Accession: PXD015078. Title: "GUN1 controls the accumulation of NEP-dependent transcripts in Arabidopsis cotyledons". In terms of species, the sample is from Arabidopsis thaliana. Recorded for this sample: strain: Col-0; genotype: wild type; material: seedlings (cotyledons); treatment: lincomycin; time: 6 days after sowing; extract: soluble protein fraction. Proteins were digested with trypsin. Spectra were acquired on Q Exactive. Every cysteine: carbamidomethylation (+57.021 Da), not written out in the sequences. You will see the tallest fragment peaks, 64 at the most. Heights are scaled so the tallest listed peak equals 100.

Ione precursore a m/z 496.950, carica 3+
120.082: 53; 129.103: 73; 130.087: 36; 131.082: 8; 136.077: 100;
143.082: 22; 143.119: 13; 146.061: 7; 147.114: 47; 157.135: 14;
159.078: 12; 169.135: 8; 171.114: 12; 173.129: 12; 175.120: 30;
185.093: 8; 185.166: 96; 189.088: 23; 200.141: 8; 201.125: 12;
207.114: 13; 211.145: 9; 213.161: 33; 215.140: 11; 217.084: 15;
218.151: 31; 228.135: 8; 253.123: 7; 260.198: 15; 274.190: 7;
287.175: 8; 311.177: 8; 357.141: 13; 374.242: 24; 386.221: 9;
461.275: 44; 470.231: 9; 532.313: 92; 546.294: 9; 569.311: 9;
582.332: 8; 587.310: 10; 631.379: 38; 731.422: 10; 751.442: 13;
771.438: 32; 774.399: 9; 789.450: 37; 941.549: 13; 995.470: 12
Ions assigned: 147.114 [y1], 218.151 [y2], 374.242 [y4], 461.275 [y5], 532.313 [y6], 631.379 [y7], 789.450 [y9], 213.161 [b2], 587.310 [b6], 129.103 [y1-H2O], 130.087 [y1-NH3], 200.141 [y2-H2O], 201.125 [y2-NH3], 771.438 [y9-H2O], 386.221 [y9-H2O²⁺], 941.549 [y11-H2O], 185.166 [a2], 131.082 [int TG-CO], 143.119 [int GI-CO], 159.078 [int TG], 171.114 [int GI], 189.088 [int SE-CO], 217.084 [int SE], 228.135 [int GIG]
Best candidate: LVSETGIGTVASGVAK, 0.99
Chemical formula: C64H113N17O23
Monoisotopic mass: 1487.8195 Da
Matched intensity: 63%
Bonds covered: 9 of 15
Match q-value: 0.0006